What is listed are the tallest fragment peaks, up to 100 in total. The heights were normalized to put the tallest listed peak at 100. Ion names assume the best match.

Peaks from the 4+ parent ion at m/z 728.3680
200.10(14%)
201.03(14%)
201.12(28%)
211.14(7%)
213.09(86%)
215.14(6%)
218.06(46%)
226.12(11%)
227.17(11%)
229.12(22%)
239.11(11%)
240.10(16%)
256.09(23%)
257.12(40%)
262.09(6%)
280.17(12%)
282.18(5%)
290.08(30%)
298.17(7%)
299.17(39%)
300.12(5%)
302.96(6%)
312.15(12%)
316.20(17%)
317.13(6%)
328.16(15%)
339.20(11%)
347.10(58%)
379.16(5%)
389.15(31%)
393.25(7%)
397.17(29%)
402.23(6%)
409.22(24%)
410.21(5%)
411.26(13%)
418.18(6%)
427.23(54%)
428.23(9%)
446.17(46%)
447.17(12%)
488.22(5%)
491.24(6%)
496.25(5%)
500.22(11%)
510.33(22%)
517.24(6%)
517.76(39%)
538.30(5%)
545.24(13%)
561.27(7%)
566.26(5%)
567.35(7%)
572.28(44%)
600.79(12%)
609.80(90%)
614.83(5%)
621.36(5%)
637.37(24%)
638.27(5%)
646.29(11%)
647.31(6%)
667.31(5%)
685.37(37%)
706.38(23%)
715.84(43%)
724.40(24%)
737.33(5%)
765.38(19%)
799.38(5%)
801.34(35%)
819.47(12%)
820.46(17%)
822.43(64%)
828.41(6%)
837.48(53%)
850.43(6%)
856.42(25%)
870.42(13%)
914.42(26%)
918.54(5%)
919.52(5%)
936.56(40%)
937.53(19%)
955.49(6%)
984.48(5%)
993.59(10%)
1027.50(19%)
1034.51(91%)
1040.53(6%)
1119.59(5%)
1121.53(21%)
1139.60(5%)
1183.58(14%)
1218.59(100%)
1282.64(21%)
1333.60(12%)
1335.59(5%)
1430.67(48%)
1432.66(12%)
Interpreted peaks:
mz,ion
200.10,internal AQ
201.12,internal LS
211.14,internal PL
213.09,internal PD
218.06,internal GC(cam)
226.12,internal QP
229.12,internal EV
257.12,internal QQ
262.09,internal C(cam)E-CO
280.17,internal PLS-H2O
290.08,internal C(cam)E
298.17,internal PLS
299.17,b3
300.12,internal DPS
312.15,internal VPD
317.13,internal VGC(cam)
328.16,internal AQQ
339.20,internal QPL
347.10,internal GC(cam)E
389.15,internal C(cam)EV
397.17,internal PDPS
409.22,y3
411.26,internal PLSL
427.23,b4
446.17,internal VGC(cam)E
488.22,internal C(cam)EVV
510.33,internal PLSLV
517.76,y8(2+)
561.27,y9(2+)
567.35,internal PLSLVG
572.28,y4
600.79,y10-H2O(2+)
609.80,y10(2+)
637.37,b6
667.31,y11(2+)
685.37,y5
706.38,b7-H2O
715.84,y12(2+)
724.40,b7
819.47,b8-H2O
820.46,b8-NH3
822.43,y6
837.48,b8
870.42,y15-H2O(2+)
918.54,b9-H2O
919.52,b9-NH3
936.56,b9
1034.51,y8
1121.53,y9
1218.59,y10
1282.64,b12
1430.67,y12
Best hit: VAQQPLSLVGC(cam)EVVPDPSPDHLYSFR
How sure: almost certain, 99%
Runners-up: -
Molecular formula: C130H200N34O40S
Calculated mass: 2909.4382 Da
Precursor error: +1.6 ppm
Explained intensity: 76%
Cleavages seen: 16 of 25
Observed mass: 2909.443 Da
Order not shown by the fragments: V1-Q3, P5-L6, G10-E12, P19-D20, S24-R26

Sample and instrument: In terms of species, the sample is from Homo sapiens. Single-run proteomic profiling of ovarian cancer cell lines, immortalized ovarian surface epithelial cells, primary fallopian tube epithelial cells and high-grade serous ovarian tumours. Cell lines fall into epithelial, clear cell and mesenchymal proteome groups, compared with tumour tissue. Recorded for this sample: material: cell line; strain: OVSAHO. The proteins had been digested by trypsin. The fragments were produced by HCD.